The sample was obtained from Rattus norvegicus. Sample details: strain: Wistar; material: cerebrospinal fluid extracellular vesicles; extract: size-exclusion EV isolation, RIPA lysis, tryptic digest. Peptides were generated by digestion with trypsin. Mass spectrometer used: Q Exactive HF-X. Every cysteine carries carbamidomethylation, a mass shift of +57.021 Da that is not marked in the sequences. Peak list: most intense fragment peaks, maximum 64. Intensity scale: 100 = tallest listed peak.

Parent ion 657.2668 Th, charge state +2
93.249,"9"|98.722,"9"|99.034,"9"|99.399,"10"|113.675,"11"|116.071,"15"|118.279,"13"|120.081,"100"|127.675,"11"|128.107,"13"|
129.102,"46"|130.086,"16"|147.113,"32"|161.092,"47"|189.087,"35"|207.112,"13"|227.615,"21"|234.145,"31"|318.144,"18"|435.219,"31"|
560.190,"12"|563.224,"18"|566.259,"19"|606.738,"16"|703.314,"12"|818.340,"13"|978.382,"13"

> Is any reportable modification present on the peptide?
No, none.

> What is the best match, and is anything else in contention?
TSFCDHMSNSK, probability 0.99

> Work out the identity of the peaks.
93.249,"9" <n/a>|98.722,"9" <n/a>|99.034,"9" <n/a>|99.399,"10" <n/a>|113.675,"11" <n/a>|116.071,"15" <n/a>|118.279,"13" <n/a>|120.081,"100" <F immonium>|127.675,"11" <n/a>|128.107,"13" <n/a>|
129.102,"46" <y1-H2O>|130.086,"16" <y1-NH3>|147.113,"32" <y1>|161.092,"47" <a2>|189.087,"35" <b2>|207.112,"13" <n/a>|227.615,"21" <n/a>|234.145,"31" <y2>|318.144,"18" <b3-H2O>|435.219,"31" <y4>|
560.190,"12" <FCDH internal>|563.224,"18" <y9 2+>|566.259,"19" <y5>|606.738,"16" <y10 2+>|703.314,"12" <y6>|818.340,"13" <y7>|978.382,"13" <y8>